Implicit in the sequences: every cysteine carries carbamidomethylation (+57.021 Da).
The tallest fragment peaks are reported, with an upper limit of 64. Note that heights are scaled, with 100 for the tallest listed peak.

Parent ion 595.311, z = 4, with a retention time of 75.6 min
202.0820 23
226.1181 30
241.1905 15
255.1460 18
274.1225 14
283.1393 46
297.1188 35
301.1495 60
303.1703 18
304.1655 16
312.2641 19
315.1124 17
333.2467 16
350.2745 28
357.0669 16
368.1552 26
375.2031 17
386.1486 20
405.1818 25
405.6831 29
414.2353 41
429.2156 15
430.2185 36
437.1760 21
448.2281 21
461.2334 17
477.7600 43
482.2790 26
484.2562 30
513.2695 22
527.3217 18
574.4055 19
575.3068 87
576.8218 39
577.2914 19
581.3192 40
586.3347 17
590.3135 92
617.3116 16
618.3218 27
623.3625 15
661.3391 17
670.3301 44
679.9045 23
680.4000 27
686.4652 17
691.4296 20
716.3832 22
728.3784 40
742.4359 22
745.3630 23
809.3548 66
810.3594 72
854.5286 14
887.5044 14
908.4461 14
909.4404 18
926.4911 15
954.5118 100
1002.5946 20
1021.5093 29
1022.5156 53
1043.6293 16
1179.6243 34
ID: (carb)-GTVLLADNVICPGAPDFLAHVR [0.90]
Modifications: carbamylation on the N-terminus
Chemical formula: C105H168N30O31S
Bond coverage: 10 of 21
Source protein: Catechol O-methyltransferase (COMT, P21964)
Labelled peaks: b2 (202.08), int PGA (226.12), b3-H2O (283.14), b3 (301.15), int CPG (315.11), int CPGA (386.15), b4 (414.24), y8 2+ (477.76), y4 (482.28), b5 (527.32), y11 2+ (590.31), y12 2+ (670.33), y6 (742.44), b9 (926.49), y8 (954.51), y11 (1179.62)

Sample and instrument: The biological source of the sample is Homo sapiens. The enzyme used for digestion was trypsin. Fragmentation type: HCD.